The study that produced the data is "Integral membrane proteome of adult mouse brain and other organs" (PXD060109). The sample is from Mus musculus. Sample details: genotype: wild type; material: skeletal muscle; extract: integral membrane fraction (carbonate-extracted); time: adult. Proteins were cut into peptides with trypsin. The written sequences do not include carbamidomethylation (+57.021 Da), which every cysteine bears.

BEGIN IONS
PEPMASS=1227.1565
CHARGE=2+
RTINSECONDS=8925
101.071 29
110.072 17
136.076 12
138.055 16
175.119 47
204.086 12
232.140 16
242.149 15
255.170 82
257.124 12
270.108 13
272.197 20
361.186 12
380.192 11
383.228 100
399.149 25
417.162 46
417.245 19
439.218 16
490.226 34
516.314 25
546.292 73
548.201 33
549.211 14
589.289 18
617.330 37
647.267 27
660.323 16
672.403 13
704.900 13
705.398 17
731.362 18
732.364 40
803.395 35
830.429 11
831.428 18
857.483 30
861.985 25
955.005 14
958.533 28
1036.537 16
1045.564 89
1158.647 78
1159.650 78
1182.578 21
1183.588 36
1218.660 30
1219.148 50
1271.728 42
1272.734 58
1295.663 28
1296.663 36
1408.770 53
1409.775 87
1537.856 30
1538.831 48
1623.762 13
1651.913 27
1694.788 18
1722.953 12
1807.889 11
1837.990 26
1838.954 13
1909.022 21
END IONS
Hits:
- [Formyl]-LLQYADALEHLLSTGQGVVLER [very likely]
Calculated mass: 2452.2962 Da; Precursor error: +0.9 ppm; Species: Mus musculus; Observed mass: 2452.298 Da; Order taken from the database: L1-L2, D6-A7, L8-E9, G15-Q16, G17-V18, L20-E21
Marked peaks:
* 383.228 = b3
* 1045.564 = y10
* 255.170 = b2
* 1159.650 = y11 iso1
* 1158.647 = y11
* 546.292 = b4
* 1272.734 = y12 iso1
* 175.119 = y1
* 1271.728 = y12
* 617.330 = b5
* 1296.663 = b11 iso1
* 803.395 = b7
* 857.483 = y8
* 101.071 = imm Q
* 958.533 = y9
* 1295.663 = b11
* 516.314 = y4
* 1182.578 = b10
* 417.245 = y3
* 705.398 = y13++ iso1
* 110.072 = imm H
* 242.149 = int LQ
* 704.900 = y13++
* 672.403 = y6
* 136.076 = imm Y
* 380.192 = int LEH